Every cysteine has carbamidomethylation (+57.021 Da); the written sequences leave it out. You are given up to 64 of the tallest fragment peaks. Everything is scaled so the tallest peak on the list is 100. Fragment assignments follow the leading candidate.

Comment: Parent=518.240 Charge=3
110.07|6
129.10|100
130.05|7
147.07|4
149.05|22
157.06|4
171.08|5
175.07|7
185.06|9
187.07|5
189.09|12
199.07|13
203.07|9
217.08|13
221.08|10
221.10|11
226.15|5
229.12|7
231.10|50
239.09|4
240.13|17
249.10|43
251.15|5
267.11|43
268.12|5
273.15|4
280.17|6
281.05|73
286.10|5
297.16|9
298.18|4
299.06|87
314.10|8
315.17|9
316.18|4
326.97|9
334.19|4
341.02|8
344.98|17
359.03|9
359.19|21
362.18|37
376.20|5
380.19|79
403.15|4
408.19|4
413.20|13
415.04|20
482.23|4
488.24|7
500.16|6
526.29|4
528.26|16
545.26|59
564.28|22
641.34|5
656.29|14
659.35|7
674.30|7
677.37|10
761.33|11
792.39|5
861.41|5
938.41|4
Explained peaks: 231.10 [y2]; 359.19 [y3]; 488.24 [y4]; 545.26 [y5]; 674.30 [y6]; 761.33 [y7]; 267.11 [b2]; 380.19 [b3]; 564.28 [b5]; 677.37 [b6]; 792.39 [b7]; 656.29 [y6-H2O]; 249.10 [b2-H2O]; 362.18 [b3-H2O]; 659.35 [b6-H2O]; 861.41 [b8-H2O]; 175.07 [internal DS-CO]; 185.06 [internal DS-H2O]; 187.07 [internal EG]; 189.09 [internal SE-CO]; 199.07 [internal SE-H2O]; 203.07 [internal DS]; 217.08 [internal SE]; 226.15 [internal KP]; 229.12 [internal ID]; 251.15 [internal HL]; 280.17 [internal LPS-H2O]; 297.16 [internal GEK-H2O]; 298.18 [internal LPS]; 315.17 [internal GEK]; 403.15 [internal SEGE]; 413.20 [internal PSID]; 110.07 [Imm-H]
Possible peptides:
* EHLPSIDSEGEKPD | firm, 99%
Explained intensity: 54%; Observed mass: 1551.698 Da

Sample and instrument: organism=Homo sapiens. Fragment ions were generated by HCD.